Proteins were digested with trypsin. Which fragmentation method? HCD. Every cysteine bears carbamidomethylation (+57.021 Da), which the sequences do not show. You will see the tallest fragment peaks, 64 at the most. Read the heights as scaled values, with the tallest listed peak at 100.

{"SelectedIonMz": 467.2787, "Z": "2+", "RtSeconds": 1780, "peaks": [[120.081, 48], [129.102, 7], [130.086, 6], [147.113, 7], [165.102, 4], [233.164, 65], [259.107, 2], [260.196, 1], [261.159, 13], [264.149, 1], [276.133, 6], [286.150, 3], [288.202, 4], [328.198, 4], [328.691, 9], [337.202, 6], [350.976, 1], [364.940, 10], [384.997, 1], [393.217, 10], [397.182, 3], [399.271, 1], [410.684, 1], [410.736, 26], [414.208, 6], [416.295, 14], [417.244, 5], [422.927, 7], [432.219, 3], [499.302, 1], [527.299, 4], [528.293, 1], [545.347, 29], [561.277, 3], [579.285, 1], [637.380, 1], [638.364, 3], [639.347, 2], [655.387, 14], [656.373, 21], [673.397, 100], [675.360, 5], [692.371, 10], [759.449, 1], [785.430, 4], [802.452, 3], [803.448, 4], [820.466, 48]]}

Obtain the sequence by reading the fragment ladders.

The uncharged mass of the precursor at m/z 467.2787 (2+) is 932.543 Da.

Beginning at water plus a proton (19.018), read the y ions from the C-terminus:
y1 147.113: +128.095 = K
y2 260.196: +113.083 = L/I
y3 416.295: +156.099 = R
y5 673.397: +257.102 = possibly A + W, or C(+57.02) + P, or E + Q (order not shown)
y6 820.466: +147.069 = F
From: last y ion; to: whole peptide (MH+); difference: 113.08 = L/I

Putting the steps together: LF<gap 257.102>RLK. This is not a full sequence. Leu and Ile weigh the same, so both are written L.

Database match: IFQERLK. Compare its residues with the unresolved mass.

257.102: QE, 257.101 by calculation
Peptide mass: 932.544 Da (calculated).

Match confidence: 99%
Assignments: {"120.081": "Imm-F", "129.102": "y1-H2O", "130.086": "y1-NH3", "147.113": "y1", "233.164": "a2", "260.196": "y2", "261.159": "b2", "276.133": "int. FQ", "286.150": "int. ER", "328.198": "y5-H2O++", "328.691": "y5-NH3++", "337.202": "y5++", "399.271": "y3-NH3", "410.736": "y6++", "414.208": "int. QER", "416.295": "y3", "561.277": "int. FQER", "655.387": "y5-H2O", "656.373": "y5-NH3", "673.397": "y5", "802.452": "y6-H2O", "820.466": "y6"}